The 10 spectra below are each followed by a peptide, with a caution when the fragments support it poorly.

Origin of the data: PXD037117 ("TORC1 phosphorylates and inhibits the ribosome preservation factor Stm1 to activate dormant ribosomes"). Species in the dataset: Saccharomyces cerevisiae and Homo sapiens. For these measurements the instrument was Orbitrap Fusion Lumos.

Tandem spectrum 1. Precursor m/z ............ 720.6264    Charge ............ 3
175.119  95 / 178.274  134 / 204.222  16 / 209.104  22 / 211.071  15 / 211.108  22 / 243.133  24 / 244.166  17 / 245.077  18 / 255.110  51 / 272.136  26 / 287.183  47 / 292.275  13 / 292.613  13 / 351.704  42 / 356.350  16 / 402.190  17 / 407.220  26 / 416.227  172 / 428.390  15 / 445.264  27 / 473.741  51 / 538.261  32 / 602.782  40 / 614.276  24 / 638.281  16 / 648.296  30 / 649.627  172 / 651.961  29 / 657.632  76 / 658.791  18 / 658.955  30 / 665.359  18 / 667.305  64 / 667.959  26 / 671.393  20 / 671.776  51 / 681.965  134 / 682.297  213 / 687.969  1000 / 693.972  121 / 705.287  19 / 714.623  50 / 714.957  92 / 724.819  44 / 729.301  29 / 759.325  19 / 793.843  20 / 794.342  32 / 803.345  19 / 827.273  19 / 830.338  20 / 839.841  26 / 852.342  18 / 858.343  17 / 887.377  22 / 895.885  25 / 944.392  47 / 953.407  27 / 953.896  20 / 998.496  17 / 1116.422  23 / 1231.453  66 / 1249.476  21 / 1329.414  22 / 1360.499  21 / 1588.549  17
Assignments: 175.119 y1+, 445.264 y4+, 287.183 y5++, 351.704 y6++, 416.227 y7++, 473.741 y8++, 538.261 y9++, 602.782 y10++, 667.305 y11++, 724.819 y12++, 272.136 b2+, 827.273 b6+, 407.220 y7-H2O++, 658.791 y11-NH3++, 759.325 y13-H3PO4++, 895.885 y15-H3PO4++, 255.110 b2-NH3+, 614.276 b5-H3PO4+, 729.301 b6-H3PO4+, 1116.422 b9-H3PO4+, 1231.453 b10-H3PO4+, 1360.499 b11-H3PO4+, 944.392 b16-H3PO4++, 687.969 precursor-H3PO4+++, 714.623 precursor-H2O+++, 714.957 precursor-NH3+++, 245.077 int DE
Top candidate: DRIC(cam)S(ph)DEEEDEEKGGRR (confidence 99%)
Elemental formula: C79H131N28O39PS
Observed mass: 2158.857 Da

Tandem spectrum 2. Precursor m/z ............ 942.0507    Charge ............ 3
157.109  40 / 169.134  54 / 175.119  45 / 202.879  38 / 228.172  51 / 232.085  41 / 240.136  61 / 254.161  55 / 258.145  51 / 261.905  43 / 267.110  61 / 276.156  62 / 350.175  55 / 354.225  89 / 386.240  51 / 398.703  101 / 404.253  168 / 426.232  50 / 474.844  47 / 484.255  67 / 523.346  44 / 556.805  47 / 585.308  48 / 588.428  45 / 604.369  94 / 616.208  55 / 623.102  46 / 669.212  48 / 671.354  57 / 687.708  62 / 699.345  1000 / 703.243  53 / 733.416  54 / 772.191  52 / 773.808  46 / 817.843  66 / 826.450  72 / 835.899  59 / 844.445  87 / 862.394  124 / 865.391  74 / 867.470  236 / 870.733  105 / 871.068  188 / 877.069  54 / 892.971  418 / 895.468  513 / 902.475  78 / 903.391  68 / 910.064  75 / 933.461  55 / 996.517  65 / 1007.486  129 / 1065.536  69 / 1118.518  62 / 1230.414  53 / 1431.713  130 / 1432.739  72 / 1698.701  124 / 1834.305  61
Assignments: 276.156 y2+, 404.253 y3+, 604.369 y5+, 733.416 y6+, 1007.486 y8+, 254.161 b2+, 484.255 b4+, 585.308 b5+, 699.345 b6+, 350.175 b6++, 398.703 b7++, 895.468 b8+, 996.517 b9+, 258.145 y2-H2O+, 386.240 y3-H2O+, 1118.518 y9-H2O+, 1065.536 b10-H3PO4+, 671.354 a6+, 867.470 a8+, 228.172 int VK
Top candidate: RPTETNPVTS(ph)NS(ph)DEEC(cam)NETVKEK (confidence 95%)
Elemental formula: C106H176N32O52P2S
Observed mass: 2823.130 Da

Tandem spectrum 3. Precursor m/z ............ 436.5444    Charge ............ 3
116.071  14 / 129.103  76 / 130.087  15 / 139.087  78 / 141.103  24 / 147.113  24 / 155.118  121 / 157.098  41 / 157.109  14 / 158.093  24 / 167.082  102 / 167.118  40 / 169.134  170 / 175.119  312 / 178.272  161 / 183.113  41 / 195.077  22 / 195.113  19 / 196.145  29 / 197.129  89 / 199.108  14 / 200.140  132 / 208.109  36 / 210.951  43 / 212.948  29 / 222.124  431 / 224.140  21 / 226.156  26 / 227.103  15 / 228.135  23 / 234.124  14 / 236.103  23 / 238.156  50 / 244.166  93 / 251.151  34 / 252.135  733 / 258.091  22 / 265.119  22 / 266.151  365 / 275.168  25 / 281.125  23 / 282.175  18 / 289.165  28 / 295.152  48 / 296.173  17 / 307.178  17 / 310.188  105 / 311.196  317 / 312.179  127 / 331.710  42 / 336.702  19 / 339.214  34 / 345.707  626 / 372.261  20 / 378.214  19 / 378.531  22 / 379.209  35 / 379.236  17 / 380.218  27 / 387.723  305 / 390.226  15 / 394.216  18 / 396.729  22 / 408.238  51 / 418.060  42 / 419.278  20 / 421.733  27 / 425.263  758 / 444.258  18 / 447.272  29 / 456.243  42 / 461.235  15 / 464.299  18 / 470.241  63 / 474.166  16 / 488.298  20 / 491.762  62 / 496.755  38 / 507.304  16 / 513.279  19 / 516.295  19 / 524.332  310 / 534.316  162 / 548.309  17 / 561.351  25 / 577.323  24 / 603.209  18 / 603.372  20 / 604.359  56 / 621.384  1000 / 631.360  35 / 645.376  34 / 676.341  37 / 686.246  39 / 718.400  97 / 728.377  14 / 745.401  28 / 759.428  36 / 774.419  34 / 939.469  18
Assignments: none
Top candidate: no reliable match
Observed mass: 1306.611 Da

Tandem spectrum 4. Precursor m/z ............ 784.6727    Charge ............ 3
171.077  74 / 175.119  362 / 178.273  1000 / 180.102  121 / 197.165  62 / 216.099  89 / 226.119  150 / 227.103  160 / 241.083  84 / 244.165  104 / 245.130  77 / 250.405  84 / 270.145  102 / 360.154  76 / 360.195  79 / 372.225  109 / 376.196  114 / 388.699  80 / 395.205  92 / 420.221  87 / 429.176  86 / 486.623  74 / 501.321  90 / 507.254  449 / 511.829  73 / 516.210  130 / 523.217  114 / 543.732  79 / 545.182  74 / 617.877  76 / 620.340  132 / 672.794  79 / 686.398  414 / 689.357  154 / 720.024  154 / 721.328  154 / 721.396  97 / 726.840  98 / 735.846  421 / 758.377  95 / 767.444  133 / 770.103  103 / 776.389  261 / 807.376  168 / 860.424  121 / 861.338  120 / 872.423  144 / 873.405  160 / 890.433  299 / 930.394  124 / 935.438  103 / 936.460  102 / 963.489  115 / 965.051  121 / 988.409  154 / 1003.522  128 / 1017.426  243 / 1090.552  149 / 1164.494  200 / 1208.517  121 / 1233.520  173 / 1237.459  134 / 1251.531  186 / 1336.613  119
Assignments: 175.119 y1+, 420.221 y4+, 507.254 y5+, 620.340 y6+, 988.409 y9+, 930.394 b9+, 1017.426 b10+, 1164.494 b11+, 1251.531 b12+, 689.357 y7-H3PO4+, 776.389 y8-H3PO4+, 388.699 y8-H3PO4++, 429.176 y8-NH3++, 890.433 y9-H3PO4+, 1003.522 y10-H3PO4+, 1090.552 y11-H3PO4+, 226.119 b3-H2O+, 1233.520 b12-H2O+, 516.210 int DRDE
Top candidate: GVSGDRDENSFSLNSS(ph)ISSSAR (confidence 90%); else GVSGDRDENSFSLNS(ph)SISSSAR (confidence 5%)
Same sequence; the site is what is uncertain.
Elemental formula: C90H147N30O42P
Observed mass: 2350.996 Da

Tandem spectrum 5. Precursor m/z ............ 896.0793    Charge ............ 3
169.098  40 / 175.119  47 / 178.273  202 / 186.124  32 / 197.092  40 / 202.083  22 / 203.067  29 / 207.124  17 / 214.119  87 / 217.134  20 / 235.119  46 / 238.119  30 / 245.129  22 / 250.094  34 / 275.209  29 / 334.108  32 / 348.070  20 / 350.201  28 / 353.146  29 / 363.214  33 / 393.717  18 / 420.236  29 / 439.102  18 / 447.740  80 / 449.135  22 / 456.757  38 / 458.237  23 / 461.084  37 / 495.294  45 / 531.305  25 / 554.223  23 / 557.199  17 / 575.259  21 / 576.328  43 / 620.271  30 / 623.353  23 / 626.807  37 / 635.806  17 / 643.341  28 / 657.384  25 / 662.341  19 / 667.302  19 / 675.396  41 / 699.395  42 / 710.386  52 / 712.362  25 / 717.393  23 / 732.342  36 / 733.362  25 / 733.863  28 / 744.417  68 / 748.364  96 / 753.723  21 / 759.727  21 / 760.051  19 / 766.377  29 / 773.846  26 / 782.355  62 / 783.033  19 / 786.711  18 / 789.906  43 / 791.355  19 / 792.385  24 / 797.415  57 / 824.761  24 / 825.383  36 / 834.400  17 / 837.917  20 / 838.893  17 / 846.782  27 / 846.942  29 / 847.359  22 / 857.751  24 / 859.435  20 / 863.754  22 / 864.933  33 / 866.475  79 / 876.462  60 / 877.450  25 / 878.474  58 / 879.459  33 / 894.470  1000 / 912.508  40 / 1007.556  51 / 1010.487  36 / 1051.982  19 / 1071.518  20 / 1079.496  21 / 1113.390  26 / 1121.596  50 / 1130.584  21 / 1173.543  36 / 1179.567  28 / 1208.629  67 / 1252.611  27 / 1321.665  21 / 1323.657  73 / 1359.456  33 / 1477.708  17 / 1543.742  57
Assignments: 275.209 y2+, 495.294 y4+, 623.353 y5+, 710.386 y6+, 797.415 y7+, 894.470 y8+, 447.740 y8++, 1007.556 y9+, 1121.596 y10+, 1208.629 y11+, 1323.657 y12+, 214.119 b2+, 576.328 b5+, 675.396 b6+, 1010.487 b9+, 876.462 y8-H2O+, 877.450 y8-NH3+, 197.092 b2-NH3+, 657.384 b6-H2O+, 744.417 b7-H3PO4+, 912.508 b9-H3PO4+, 456.757 b9-H3PO4++, 791.355 b15-H3PO4++, 186.124 a2+, 169.098 int PA, 202.083 int SN, 203.067 int DS, 207.124 int PH-CO, 235.119 int PH, 363.214 int PHK, 620.271 int PSSQGY
Top candidate: VNPHKVS(ph)PAS(ph)SVDSNIPSSQGYKK (confidence 70%); else VNPHKVS(ph)PASS(ph)VDSNIPSSQGYKK (confidence 25%)
Same sequence; the site is what is uncertain.
Observed mass: 2685.216 Da

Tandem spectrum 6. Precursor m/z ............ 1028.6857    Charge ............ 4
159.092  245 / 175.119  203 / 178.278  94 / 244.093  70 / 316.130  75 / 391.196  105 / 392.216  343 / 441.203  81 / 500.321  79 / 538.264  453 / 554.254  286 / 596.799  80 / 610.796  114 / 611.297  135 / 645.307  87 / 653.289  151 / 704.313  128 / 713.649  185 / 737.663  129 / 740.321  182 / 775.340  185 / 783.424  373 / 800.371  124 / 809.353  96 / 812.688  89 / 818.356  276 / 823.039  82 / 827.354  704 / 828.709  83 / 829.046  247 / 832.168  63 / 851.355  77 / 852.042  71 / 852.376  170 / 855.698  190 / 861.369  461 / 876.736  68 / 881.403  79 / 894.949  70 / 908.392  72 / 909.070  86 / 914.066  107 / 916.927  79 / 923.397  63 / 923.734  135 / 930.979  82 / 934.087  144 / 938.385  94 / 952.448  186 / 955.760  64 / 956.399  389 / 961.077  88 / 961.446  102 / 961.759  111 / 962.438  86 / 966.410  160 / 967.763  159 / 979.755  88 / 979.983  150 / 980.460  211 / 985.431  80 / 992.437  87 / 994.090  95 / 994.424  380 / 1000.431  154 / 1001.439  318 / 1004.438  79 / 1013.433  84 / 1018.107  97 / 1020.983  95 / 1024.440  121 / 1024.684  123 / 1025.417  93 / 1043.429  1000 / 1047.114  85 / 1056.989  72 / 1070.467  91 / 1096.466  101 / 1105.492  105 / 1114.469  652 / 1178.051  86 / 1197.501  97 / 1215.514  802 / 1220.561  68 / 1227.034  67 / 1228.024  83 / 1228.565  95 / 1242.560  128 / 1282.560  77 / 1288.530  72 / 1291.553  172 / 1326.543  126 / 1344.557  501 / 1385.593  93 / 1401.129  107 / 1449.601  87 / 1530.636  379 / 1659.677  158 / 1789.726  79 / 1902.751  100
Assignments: 175.119 y1+, 391.196 y3+, 538.264 y4+, 653.289 y5+, 740.321 y6+, 827.354 y7+, 956.399 y8+, 1043.429 y9+, 1114.469 y10+, 1215.514 y11+, 1344.557 y12+, 1530.636 y13+, 1659.677 y14+, 1902.751 y16+, 881.403 b8+, 441.203 b8++, 554.254 b10++, 610.796 b11++, 1001.439 b18++, 713.649 b19+++, 1105.492 b20++, 775.340 b21+++, 1227.034 b22++, 818.356 b22+++, 1291.553 b23++, 861.369 b23+++, 923.397 b24+++, 966.410 b25+++, 809.353 y7-H2O+, 938.385 y8-H2O+, 1025.417 y9-H2O+, 1096.466 y10-H2O+, 1197.501 y11-H2O+, 1326.543 y12-H2O+, 783.424 b8-H3PO4+, 392.216 b8-H3PO4++, 645.307 b12-H2O++, 952.448 b18-H3PO4++, 992.437 b18-H2O++, 1020.983 b19-H3PO4++, 1178.051 b22-H3PO4++, 1242.560 b23-H3PO4++, 1282.560 b23-H2O++, 1024.440 precursor-NH3++++, 244.093 int NE, 316.130 int EW, 159.092 imm(W), 611.297 b11++ isotope, 923.734 b24+++ isotope, 1024.684 precursor-NH3++++ isotope
Top candidate: SGTVGRRS(ph)PELSYQNSSDHANEEWETASESSDFSER (confidence 60%); else SGT(ph)VGRRSPELSYQNSSDHANEEWETASESSDFSER (confidence 25%); else S(ph)GTVGRRSPELSYQNSSDHANEEWETASESSDFSER (confidence 15%)
Same sequence; the site is what is uncertain.
Observed mass: 4110.714 Da

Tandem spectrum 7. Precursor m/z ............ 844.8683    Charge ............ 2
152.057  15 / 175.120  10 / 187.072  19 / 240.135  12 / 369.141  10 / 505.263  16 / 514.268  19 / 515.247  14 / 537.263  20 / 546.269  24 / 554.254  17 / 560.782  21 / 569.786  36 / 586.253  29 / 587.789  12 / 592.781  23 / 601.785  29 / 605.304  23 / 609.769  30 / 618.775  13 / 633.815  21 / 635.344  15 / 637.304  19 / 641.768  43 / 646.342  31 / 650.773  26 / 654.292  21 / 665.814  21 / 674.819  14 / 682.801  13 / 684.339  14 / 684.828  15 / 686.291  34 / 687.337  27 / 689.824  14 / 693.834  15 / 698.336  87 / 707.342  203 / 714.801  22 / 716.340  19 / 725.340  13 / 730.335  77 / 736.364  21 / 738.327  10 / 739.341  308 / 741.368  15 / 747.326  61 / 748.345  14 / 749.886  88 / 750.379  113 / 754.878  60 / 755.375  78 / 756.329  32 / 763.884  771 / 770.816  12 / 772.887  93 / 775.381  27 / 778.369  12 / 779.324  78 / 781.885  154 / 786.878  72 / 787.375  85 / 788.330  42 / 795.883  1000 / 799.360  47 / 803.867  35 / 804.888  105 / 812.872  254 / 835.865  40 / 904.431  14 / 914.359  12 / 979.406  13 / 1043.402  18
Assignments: 646.342 y6+, 775.381 y7+, 904.431 y8+, 914.359 b7+, 1043.402 b8+, 586.253 b9++, 650.773 b10++, 686.291 b11++, 714.801 b12++, 779.324 b13++, 687.337 b6-H3PO4+, 979.406 b8-CH4SO+, 537.263 b9-H3PO4++, 601.785 b10-H3PO4++, 641.768 b10-H2O++, 637.304 b11-H3PO4++, 665.814 b12-H3PO4++, 730.335 b13-H3PO4++, 770.816 b13-NH3++, 795.883 precursor-H3PO4++, 812.872 precursor-CH4SO++, 835.865 precursor-H2O++
Top candidate: M(ox)AS(ph)RRSEEKEAGEI (confidence 55%); else M(ox)ASRRS(ph)EEKEAGEI (confidence 45%)
Same sequence; the site is what is uncertain.
Observed mass: 1687.722 Da

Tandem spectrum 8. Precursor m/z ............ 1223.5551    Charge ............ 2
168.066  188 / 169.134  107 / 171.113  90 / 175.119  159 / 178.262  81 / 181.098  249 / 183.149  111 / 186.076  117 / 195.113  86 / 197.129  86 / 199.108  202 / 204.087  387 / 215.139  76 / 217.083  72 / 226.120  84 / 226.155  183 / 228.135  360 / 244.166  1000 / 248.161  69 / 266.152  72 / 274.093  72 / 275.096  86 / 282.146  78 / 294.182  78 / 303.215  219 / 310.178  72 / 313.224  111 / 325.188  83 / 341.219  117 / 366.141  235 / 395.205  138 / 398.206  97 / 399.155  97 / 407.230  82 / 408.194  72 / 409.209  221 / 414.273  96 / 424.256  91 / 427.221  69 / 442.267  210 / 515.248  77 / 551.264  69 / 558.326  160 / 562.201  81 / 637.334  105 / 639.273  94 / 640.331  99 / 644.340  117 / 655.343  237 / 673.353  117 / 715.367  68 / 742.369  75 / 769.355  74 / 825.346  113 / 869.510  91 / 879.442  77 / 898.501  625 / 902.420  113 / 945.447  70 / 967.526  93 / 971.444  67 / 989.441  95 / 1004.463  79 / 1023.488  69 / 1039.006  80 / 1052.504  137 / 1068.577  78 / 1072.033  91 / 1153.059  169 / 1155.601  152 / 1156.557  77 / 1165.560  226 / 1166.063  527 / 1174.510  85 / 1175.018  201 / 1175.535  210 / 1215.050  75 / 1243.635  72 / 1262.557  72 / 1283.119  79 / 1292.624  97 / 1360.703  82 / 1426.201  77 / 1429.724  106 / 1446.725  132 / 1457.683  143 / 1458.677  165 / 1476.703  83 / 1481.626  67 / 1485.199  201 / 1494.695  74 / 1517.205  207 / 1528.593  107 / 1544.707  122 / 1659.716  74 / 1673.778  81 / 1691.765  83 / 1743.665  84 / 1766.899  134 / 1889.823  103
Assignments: 244.166 y2+, 558.326 y5+, 673.353 y6+, 898.501 y8+, 1457.683 y13+, 1544.707 y14+, 1659.716 y15+, 228.135 b3+, 341.219 b4+, 442.267 b5+, 902.420 b9+, 989.441 b10+, 226.155 y2-H2O+, 655.343 y6-H2O+, 967.526 y9-H3PO4+, 1068.577 y10-H3PO4+, 1155.601 y11-H3PO4+, 1446.725 y14-H3PO4+, 1004.463 y19-H3PO4++, 424.256 b5-H2O+, 640.331 b7-H2O+, 1175.535 b12-H2O+, 1262.557 b13-H2O+, 313.224 a4+, 414.273 a5+, 1215.050 precursor-NH3++, 1458.677 y13+ isotope
Top candidate: GGLLTSEEDSGFSTS(ph)PKDNSLPK (confidence 95%)
Elemental formula: C100H161N26O43P
Observed mass: 2445.096 Da

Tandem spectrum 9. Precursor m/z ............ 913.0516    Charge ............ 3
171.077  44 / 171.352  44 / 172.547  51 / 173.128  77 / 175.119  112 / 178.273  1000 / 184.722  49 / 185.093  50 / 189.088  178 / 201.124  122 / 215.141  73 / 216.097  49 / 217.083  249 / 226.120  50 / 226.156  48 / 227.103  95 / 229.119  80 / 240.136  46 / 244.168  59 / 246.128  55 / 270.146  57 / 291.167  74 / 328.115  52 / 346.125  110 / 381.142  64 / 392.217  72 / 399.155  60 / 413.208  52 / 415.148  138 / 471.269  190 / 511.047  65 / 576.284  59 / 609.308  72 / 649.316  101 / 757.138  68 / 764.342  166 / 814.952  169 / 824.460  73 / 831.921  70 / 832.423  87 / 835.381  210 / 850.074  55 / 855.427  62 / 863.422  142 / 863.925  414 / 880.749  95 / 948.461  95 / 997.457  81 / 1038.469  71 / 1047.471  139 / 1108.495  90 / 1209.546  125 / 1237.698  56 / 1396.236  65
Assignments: none
Top candidate: unassigned
Observed mass: 2736.133 Da

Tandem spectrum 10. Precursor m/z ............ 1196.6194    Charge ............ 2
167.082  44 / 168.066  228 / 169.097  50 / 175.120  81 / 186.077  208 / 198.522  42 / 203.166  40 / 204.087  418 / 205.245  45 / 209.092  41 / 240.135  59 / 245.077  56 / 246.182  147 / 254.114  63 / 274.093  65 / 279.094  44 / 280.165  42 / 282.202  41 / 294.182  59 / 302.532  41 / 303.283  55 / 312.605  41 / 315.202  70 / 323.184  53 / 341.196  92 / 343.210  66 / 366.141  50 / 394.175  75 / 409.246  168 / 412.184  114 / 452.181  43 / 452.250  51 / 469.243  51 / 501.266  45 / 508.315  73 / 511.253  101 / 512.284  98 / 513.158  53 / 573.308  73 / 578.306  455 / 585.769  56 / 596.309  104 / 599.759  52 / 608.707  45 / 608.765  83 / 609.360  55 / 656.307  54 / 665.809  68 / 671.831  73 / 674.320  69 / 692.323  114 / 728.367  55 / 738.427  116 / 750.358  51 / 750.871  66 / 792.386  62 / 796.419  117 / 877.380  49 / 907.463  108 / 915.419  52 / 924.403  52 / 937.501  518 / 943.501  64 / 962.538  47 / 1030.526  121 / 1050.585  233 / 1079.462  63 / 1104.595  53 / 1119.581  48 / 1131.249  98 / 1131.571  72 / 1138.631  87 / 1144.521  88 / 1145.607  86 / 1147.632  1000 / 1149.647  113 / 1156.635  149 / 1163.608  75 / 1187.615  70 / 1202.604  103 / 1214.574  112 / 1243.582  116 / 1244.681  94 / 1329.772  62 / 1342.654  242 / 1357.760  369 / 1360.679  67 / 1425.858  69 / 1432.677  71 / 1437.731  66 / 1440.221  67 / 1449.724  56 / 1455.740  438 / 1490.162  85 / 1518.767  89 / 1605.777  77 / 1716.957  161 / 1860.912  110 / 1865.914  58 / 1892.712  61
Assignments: 246.182 y2+, 409.246 y3+, 508.315 y4+, 609.360 y5+, 937.501 y9+, 1050.585 y10+, 1149.647 y11+, 1716.957 y17+, 1144.521 b11+, 1243.582 b12+, 1342.654 b13+, 671.831 b13++, 1455.740 b14+, 728.367 b14++, 1329.772 y13-H2O+, 167.082 b2-H3PO4+, 323.184 b3-H3PO4+, 578.306 b6-H3PO4+, 1145.607 b12-H3PO4+, 573.308 b12-H3PO4++, 1244.681 b13-H3PO4+, 1357.760 b14-H3PO4+, 1437.731 b14-H2O+, 1147.632 precursor-H3PO4++, 1187.615 precursor-H2O++, 169.097 int PA, 469.243 int PASNV, 511.253 int PASPAS
Top candidate: S(ph)PRPASPASNVVVLPSGSTVYVK (confidence 60%); else SPRPAS(ph)PASNVVVLPSGSTVYVK (confidence 30%)
Same sequence; the site is what is uncertain.
Observed mass: 2391.224 Da